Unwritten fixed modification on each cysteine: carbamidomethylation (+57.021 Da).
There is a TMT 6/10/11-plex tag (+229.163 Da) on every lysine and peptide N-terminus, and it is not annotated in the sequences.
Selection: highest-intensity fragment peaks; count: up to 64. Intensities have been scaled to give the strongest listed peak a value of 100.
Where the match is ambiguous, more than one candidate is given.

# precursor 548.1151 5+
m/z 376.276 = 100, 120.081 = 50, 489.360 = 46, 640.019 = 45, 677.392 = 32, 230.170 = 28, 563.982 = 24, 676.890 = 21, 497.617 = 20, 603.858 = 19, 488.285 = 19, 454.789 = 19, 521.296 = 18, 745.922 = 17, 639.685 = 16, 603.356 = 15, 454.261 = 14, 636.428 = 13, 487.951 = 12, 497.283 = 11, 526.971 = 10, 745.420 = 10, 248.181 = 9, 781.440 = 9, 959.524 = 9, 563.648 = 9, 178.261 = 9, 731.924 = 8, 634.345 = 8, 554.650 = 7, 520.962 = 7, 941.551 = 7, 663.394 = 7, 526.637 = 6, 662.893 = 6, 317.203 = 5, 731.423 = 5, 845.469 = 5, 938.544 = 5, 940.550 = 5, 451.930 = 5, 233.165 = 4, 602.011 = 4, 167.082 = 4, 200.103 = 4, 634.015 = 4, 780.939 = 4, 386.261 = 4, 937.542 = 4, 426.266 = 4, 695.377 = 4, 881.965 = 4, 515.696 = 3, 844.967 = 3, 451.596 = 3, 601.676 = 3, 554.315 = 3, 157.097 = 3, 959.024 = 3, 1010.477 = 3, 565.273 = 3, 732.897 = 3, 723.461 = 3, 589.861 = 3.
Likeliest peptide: SHPKPAEFHAQLDPSFIK
How sure: 0.99
PTMs: only the fixed ones | Error: +0.9 ppm | Explained intensity: 63% | Cleavages seen: 13 of 17 | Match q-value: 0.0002 | Order taken from the database: P3-K4, P5-E7, L12-D13
Peak assignments:
m/z 376.276 = 100 (y_1), 120.081 = 50 (immonium F), 489.360 = 46 (y_2), 640.019 = 45 (?), 677.392 = 32 (b_8++ isotope), 230.170 = 28 (intact tag), 563.982 = 24 (?), 676.890 = 21 (b_8++), 497.617 = 20 (b_9+++ isotope), 603.858 = 19 (b_7++ isotope), 488.285 = 19 (?), 454.789 = 19 (b_4++), 521.296 = 18 (?), 745.922 = 17 (b_9++ isotope), 639.685 = 16 (b_13+++), 603.356 = 15 (b_7++), 454.261 = 14 (b_2), 636.428 = 13 (y_3), 487.951 = 12 (?), 497.283 = 11 (b_9+++), 526.971 = 10 (?), 745.420 = 10 (b_9++), 248.181 = 9 (?), 781.440 = 9 (?), 959.524 = 9 (?), 563.648 = 9 (b_11+++), 178.261 = 9 (?), 731.924 = 8 (?), 634.345 = 8 (?), 554.650 = 7 (?), 520.962 = 7 (b_10+++), 941.551 = 7 (?), 663.394 = 7 (?), 526.637 = 6 (?), 662.893 = 6 (?), 317.203 = 5 (b_1), 731.423 = 5 (?), 845.469 = 5 (b_11++ isotope), 938.544 = 5 (?), 940.550 = 5 (?), 451.930 = 5 (b_8+++ isotope), 233.165 = 4 (?), 602.011 = 4 (?), 167.082 = 4 (?), 200.103 = 4 (internal AQ), 634.015 = 4 (?), 780.939 = 4 (b_10++), 386.261 = 4 (?), 937.542 = 4 (?), 426.266 = 4 (a_2), 695.377 = 4 (?), 881.965 = 4 (?), 515.696 = 3 (?), 844.967 = 3 (b_11++), 451.596 = 3 (b_8+++), 601.676 = 3 (?), 554.315 = 3 (?), 157.097 = 3 (?), 959.024 = 3 (b_13++), 1010.477 = 3 (?), 565.273 = 3 (?), 732.897 = 3 (?), 723.461 = 3 (y_4), 589.861 = 3 (?).

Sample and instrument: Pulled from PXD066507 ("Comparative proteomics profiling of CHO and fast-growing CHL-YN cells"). The sample under study is from Cricetulus griseus. Recorded for this sample: tmt channels: CHO-K1-IgG cells, CHL-YN-IgG cells, lung tissue (triplicates); fraction: 12. Digestion of the proteins employed trypsin. Setup: Orbitrap Fusion Lumos, HCD.